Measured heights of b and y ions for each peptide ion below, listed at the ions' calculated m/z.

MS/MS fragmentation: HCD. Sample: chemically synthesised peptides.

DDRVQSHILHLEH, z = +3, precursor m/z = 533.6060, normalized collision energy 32
156.077 [999] = y1
231.061 [10] = b2
268.135 [50] = y4++
285.119 [120] = y2
324.677 [40] = y5++
381.219 [50] = y6++
387.162 [20] = b3
398.203 [130] = y3
419.694 [390] = b7++
449.748 [40] = y7++
476.236 [190] = b8++
532.778 [130] = b9++
535.262 [180] = y4
557.294 [20] = y9++
601.307 [290] = b10++
606.828 [20] = y10++
614.289 [90] = b5
648.346 [230] = y5
657.849 [110] = b11++
701.321 [150] = b6
722.371 [290] = b12++
761.430 [90] = y6
838.380 [180] = b7
951.464 [60] = b8
1064.548 [120] = b9

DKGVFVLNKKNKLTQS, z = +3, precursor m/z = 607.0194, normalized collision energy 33
106.050 [150] = y1
234.108 [160] = y2
244.129 [320] = b2
301.151 [130] = b3
335.156 [120] = y3
400.219 [150] = b4
409.740 [40] = y7++
448.240 [40] = y4
473.788 [50] = y8++
530.809 [70] = y9++
547.287 [90] = b5
565.340 [30] = b10++
576.335 [60] = y5
587.351 [160] = y10++
636.885 [120] = y11++
646.356 [150] = b6
690.378 [130] = y6
710.420 [490] = y12++
742.951 [50] = b13++
759.440 [60] = b7
759.954 [100] = y13++
788.464 [999] = y14++
793.475 [70] = b14++
818.473 [220] = y7
946.568 [70] = y8
1060.611 [120] = y9
1129.673 [30] = b10
1173.695 [100] = y10

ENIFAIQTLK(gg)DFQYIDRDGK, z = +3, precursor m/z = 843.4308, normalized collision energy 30
147.113 [80] = y1
204.134 [100] = y2
244.093 [799] = b2
357.177 [290] = b3
475.262 [120] = y4
590.289 [100] = y5
703.373 [90] = y6
749.868 [100] = y11++
806.410 [270] = y12++
856.934 [380] = y13++
866.437 [200] = y7
913.460 [130] = b14++
920.963 [350] = y14++
977.505 [749] = y15++
1013.024 [829] = y16++
1086.558 [999] = y17++
1141.564 [130] = y9
1143.100 [230] = y18++
1256.591 [120] = y10

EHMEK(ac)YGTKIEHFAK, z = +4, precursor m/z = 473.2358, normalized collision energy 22
147.113 [70] = y1
218.150 [40] = y2
251.642 [30] = y4++
267.109 [160] = b2
340.148 [90] = b8+++
344.194 [80] = y9+++
349.152 [120] = b5++
365.218 [130] = y3
372.706 [10] = y6++
398.149 [40] = b3
398.549 [110] = y10+++
430.684 [20] = b6++
436.753 [40] = y7++
455.250 [110] = y11+++
487.277 [130] = y8++
498.265 [70] = y12+++
502.277 [40] = y4
509.242 [70] = b12+++
515.788 [999] = y9++
527.192 [70] = b4
541.945 [589] = y13+++
558.264 [10] = b13+++
581.943 [70] = b14+++
587.631 [50] = y14+++
597.319 [719] = y10++
630.308 [30] = b10++
631.320 [40] = y5
682.372 [70] = y11++
694.829 [20] = b11++
697.297 [220] = b5
744.404 [40] = y6
746.893 [70] = y12++
763.359 [20] = b12++
872.499 [10] = y7

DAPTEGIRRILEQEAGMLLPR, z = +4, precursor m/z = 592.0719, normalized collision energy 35
175.119 [119] = y1
187.071 [130] = b2
193.132 [11] = y3++
249.674 [22] = y4++
272.172 [250] = y2
315.194 [22] = y5++
385.256 [293] = y3
498.340 [413] = y4
618.024 [22] = y16+++
629.380 [87] = y5
661.039 [11] = y17+++
676.370 [33] = b12++
686.402 [326] = y6
694.721 [65] = y18+++
727.072 [999] = y19+++
740.399 [65] = b13++
757.439 [65] = y7
804.921 [228] = b14++
840.439 [54] = b15++
868.950 [271] = b16++
934.470 [87] = b17++
991.012 [33] = b18++

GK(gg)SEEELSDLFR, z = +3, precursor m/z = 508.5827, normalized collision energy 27
175.119 [50] = y1
300.167 [70] = b2
319.169 [50] = y5++
322.187 [120] = y2
323.146 [10] = b5++
375.711 [50] = y6++
387.199 [30] = b3
387.667 [40] = b6++
435.271 [230] = y3
444.209 [20] = b7++
487.725 [20] = b8++
516.241 [40] = b4
550.298 [350] = y4
637.330 [999] = y5
645.284 [110] = b5
750.414 [210] = y6
774.326 [470] = b6
879.457 [40] = y7
887.411 [70] = b7
1008.500 [10] = y8
1089.469 [20] = b9

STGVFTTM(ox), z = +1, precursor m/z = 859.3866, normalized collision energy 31
166.053 [589] = y1
189.087 [70] = b2
246.108 [180] = b3
267.101 [999] = y2
345.177 [380] = b4
368.149 [509] = y3
492.245 [140] = b5
515.217 [390] = y4
593.293 [60] = b6
614.285 [40] = y5

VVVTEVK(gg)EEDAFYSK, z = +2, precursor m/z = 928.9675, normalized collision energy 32
147.113 [170] = y1
199.144 [999] = b2
234.145 [350] = y2
298.213 [170] = b3
397.208 [380] = y3
399.260 [120] = b4
528.303 [220] = b5
544.277 [220] = y4
615.314 [280] = y5
615.786 [80] = y9++
665.320 [130] = y10++
730.341 [210] = y6
780.365 [70] = y12++
829.899 [70] = y13++
859.383 [280] = y7
988.426 [649] = y8
1230.564 [639] = y9
1329.632 [330] = y10
1458.675 [200] = y11
1559.722 [330] = y12
1658.791 [100] = y13

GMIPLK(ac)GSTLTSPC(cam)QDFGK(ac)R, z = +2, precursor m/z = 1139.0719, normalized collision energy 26
175.119 [30] = y1
189.069 [30] = b2
345.224 [20] = y2
399.206 [30] = b4
402.246 [60] = y3
512.290 [30] = b5
549.314 [110] = y4
664.341 [20] = y5
682.396 [90] = b6
739.417 [70] = b7
826.449 [20] = b8
883.431 [100] = y15++
927.497 [20] = b9
988.499 [999] = y17++
1040.581 [30] = b10
1045.041 [110] = y18++
1049.483 [370] = y8
1136.515 [300] = y9
1228.661 [50] = b12
1237.563 [260] = y10
1350.647 [160] = y11
1451.695 [100] = y12
1595.748 [270] = y14
1765.854 [20] = y15
1975.991 [40] = y17

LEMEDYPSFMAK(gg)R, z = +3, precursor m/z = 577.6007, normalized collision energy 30
175.119 [120] = y1
243.134 [559] = b2
310.171 [50] = y4++
374.174 [40] = b3
383.705 [80] = y5++
417.257 [170] = y2
475.747 [549] = y7++
488.294 [599] = y3
503.217 [50] = b4
557.279 [130] = y8++
618.244 [150] = b5
619.334 [689] = y4
679.314 [40] = y10++
744.834 [50] = y11++
766.403 [470] = y5
781.307 [210] = b6
853.435 [509] = y6
950.488 [999] = y7
965.392 [20] = b8
1113.551 [70] = y8
1228.578 [60] = y9
1357.620 [20] = y10

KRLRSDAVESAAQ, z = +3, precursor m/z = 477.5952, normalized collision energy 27
147.076 [320] = y1
218.114 [100] = y2
378.727 [20] = b6++
528.301 [40] = b9++
571.817 [80] = b10++
607.336 [629] = b11++
642.855 [999] = b12++

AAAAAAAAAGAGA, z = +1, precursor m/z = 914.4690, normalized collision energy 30
214.119 [100] = b3
275.135 [60] = y4
285.156 [290] = b4
356.193 [629] = b5
427.230 [849] = b6
498.267 [999] = b7
569.304 [589] = b8
640.341 [180] = b9
697.363 [290] = b10
768.400 [70] = b11
825.421 [170] = b12
843.432 [679] = y12

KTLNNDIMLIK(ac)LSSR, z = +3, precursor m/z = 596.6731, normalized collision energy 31
175.119 [70] = y1
262.151 [140] = y2
316.690 [110] = y5++
343.234 [10] = b3
343.677 [60] = b6++
349.183 [360] = y3
373.232 [160] = y6++
400.219 [20] = b7++
429.774 [60] = y7++
457.277 [10] = b4
462.267 [699] = y4
495.294 [10] = y8++
522.281 [30] = b9++
571.320 [30] = b5
632.373 [999] = y5
686.347 [400] = b6
745.457 [749] = y6
799.431 [400] = b7
858.541 [430] = y7
930.471 [480] = b8
989.581 [260] = y8
1043.555 [320] = b9
1156.639 [170] = b10

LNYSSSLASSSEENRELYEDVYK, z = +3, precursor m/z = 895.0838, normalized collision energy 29
147.113 [170] = y1
228.134 [999] = b2
310.176 [480] = y2
391.198 [140] = b3
409.245 [220] = y3
478.230 [40] = b4
524.271 [130] = y4
652.294 [20] = b6
653.314 [100] = y5
664.828 [30] = y10++
729.349 [40] = y11++
793.870 [20] = y12++
816.377 [110] = y6
837.386 [70] = y13++
880.902 [90] = y14++
924.418 [290] = y15++
929.461 [50] = y7
959.937 [460] = y16++
1016.479 [230] = y17++
1059.995 [280] = y18++
1103.511 [380] = y19++
1138.004 [60] = b20++
1147.027 [519] = y20++
1228.559 [410] = y21++
1285.580 [90] = y22++
1328.648 [30] = y10
1457.691 [20] = y11